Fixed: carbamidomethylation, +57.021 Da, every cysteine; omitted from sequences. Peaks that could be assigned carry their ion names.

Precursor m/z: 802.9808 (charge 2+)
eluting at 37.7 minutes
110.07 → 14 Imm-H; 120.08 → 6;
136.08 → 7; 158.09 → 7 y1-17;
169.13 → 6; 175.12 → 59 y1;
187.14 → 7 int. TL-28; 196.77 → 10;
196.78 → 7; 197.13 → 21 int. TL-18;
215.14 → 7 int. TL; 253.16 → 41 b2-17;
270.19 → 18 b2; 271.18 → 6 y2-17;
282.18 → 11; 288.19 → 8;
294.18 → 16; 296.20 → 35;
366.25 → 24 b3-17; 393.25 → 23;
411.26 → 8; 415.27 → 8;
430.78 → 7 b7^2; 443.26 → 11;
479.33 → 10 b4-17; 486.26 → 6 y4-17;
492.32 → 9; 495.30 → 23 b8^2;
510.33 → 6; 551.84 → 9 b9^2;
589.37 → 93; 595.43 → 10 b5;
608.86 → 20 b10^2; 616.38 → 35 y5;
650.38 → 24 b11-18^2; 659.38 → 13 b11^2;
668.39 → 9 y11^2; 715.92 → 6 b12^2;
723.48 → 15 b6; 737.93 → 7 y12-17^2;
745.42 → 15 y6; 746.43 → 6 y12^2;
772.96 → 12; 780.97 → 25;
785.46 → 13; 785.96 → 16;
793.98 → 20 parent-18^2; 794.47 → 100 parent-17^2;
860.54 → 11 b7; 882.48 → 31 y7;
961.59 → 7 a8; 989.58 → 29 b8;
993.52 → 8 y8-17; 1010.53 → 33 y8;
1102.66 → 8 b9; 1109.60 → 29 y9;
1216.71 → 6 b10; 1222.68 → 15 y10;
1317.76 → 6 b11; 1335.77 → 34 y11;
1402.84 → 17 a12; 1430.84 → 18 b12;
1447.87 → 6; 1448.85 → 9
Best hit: LRLLVQHEINTLR 0.99
Modifications: none; Calculated mass: 1603.9522 Da; Mass error: -3.2 ppm; Intensity explained: 70%; Bond coverage: 12 of 12; Neutral mass: 1603.947 Da

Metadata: Sampled organism(s): Homo sapiens. Protease: trypsin. Dissociation method: HCD.